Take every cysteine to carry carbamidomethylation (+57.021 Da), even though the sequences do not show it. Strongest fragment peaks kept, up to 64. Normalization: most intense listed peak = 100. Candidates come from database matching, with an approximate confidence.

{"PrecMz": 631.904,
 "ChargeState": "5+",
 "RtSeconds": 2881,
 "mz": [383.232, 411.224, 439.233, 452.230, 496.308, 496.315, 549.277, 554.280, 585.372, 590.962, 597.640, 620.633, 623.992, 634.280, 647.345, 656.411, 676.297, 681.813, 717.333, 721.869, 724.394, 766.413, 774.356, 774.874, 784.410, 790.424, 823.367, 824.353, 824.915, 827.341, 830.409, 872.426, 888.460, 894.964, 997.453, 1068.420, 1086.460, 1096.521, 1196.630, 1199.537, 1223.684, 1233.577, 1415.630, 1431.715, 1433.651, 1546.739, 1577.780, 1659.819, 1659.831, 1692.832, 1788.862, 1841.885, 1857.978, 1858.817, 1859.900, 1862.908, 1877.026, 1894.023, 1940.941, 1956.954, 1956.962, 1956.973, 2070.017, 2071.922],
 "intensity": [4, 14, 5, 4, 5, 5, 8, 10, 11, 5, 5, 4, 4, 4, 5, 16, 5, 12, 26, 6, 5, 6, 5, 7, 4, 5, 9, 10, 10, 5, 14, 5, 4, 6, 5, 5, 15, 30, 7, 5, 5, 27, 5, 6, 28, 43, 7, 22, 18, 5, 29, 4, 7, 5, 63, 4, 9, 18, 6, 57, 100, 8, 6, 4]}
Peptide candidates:
1. MKTSDFNFDLPAELLAEHPSEHRDEAR: 0.90
Mods: none; Monoisotopic mass: 3154.4778 Da; Matched intensity: 51%; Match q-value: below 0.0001; Protein match: S-adenosylmethionine:tRNA ribosyltransferase-isomerase (queA, A0A3M7LDS9); Order taken from the database: M1-N7, F8-D9, P19-R27
Interpreted peaks: 411.224 int. LPAE | 620.633 y16^3+ | 681.813 y11^2+ | 717.333 y12^2+ | 824.353 b7 | 830.409 y14^2+ | 1086.460 b9 | 1096.521 y9 | 1199.537 b10 | 1233.577 y10 | 1415.630 y12-H2O | 1433.651 y12 | 1546.739 y13 | 1659.819 y14 | 1788.862 y15 | 1841.885 y16-H2O | 1859.900 y16 | 1956.954 y17 | 2070.017 y18

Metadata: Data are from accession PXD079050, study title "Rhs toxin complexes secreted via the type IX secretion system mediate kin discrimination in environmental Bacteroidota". The biological source of the sample is Chryseobacterium nematophagum. The enzyme used for digestion was trypsin. Mass spectrometer used: timsTOF HT.